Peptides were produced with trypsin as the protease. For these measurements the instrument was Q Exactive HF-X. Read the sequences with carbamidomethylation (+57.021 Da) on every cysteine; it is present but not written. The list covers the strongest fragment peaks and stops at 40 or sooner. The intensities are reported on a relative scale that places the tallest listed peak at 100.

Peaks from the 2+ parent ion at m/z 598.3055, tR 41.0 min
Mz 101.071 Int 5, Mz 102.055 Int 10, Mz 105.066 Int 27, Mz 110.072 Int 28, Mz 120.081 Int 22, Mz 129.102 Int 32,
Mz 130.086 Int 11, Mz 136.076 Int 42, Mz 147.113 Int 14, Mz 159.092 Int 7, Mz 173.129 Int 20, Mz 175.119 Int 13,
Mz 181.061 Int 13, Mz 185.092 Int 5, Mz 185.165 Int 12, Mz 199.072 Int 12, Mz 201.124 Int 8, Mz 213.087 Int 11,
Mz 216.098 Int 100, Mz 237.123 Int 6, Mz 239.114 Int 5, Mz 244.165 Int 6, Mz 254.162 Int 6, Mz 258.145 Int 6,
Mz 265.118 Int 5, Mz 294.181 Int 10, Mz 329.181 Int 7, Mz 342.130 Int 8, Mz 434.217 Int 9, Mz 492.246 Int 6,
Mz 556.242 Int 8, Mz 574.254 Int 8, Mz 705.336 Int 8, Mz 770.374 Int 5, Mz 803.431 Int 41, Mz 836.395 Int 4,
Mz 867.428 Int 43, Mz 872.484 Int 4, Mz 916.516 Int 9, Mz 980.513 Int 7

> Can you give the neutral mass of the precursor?
First m/z − 1.00728, then × 2: 1194.596 Da.

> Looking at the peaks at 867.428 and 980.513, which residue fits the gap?
The difference is 113.085, which corresponds to leucine or isoleucine (L/I), residue mass 113.084.

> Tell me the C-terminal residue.
Lysine, K.

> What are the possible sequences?
SQLPTIM[Oxidation]DFK
Probability correct: 99%

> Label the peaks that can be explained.
imm. Q at 101.071; imm. F at 120.081; y1-H2O at 129.102; y1-NH3 at 130.086; y1 at 147.113; b2-NH3 at 199.072; b2 at 216.098; y2 at 294.181; b3 at 329.181; y7^2+ at 434.217; y4-CH4SO at 492.246; y4 at 556.242; int PTIM[Oxidation]D at 574.254; y6 at 770.374; y7-CH4SO at 803.431; y7 at 867.428; y8-CH4SO at 916.516; y8 at 980.513